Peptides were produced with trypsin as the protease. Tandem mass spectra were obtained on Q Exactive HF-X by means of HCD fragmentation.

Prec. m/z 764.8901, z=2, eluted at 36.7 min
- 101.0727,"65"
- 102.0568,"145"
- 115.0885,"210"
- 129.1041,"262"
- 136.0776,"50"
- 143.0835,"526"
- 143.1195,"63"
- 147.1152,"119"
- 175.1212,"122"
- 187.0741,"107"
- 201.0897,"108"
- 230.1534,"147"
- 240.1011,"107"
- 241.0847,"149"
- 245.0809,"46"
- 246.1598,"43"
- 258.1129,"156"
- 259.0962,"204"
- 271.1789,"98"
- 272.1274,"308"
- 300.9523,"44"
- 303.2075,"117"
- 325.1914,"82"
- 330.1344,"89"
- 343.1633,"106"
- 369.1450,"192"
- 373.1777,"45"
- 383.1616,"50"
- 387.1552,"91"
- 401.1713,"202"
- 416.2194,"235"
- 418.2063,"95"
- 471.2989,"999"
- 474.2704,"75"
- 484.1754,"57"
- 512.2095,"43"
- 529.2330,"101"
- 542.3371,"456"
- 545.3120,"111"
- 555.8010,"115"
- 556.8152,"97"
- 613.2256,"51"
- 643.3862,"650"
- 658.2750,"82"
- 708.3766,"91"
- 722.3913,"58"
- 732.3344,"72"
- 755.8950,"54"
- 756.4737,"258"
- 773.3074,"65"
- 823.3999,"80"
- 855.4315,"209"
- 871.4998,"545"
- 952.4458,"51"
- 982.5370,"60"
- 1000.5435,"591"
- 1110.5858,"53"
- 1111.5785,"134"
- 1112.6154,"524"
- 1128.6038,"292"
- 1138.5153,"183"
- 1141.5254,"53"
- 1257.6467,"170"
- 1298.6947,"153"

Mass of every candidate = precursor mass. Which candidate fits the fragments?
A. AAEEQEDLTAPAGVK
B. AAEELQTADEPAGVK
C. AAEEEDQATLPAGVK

Answer: A

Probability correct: 0.99
Peak assignments:
y(1): 147.1152
y(3): 303.2075
y(5): 471.2989
y(6): 542.3371
y(7): 643.3862
y(8): 756.4737
y(9): 871.4998
y(10): 1000.5435
y(11): 1128.6038
y(12): 1257.6467
b(2): 143.0835
b(3): 272.1274
b(4): 401.1713
b(5): 529.2330
b(6): 658.2750
b(7): 773.3074
y(1)-H2O: 129.1041
y(10)-H2O: 982.5370
y(11)-H2O: 1110.5858
y(11)-NH3: 1111.5785
y(11)-H2O^2: 555.8010
b(4)-H2O: 383.1616
b(5)-NH3: 512.2095
b(11)-NH3: 1138.5153
a(2): 115.0885
a(4): 373.1777
internal-AE: 201.0897
internal-EQ-H2O: 240.1011
internal-EE-H2O: 241.0847
internal-ED: 245.0809
internal-EQ: 258.1129
internal-EE: 259.0962
internal-PAGV: 325.1914
internal-AEE: 330.1344
internal-EEQ-H2O: 369.1450
internal-EEQ: 387.1552
Imm-Q: 101.0727
Imm-E: 102.0568
Probably co-isolated: TKGEPGTGNIVEAVR (2+, m/z 764.42): y(1) 175.1212, b(2) 230.1534, b(4) 416.2194, y(4) 474.2704, y(11) 1112.6154, y(13) 1298.6947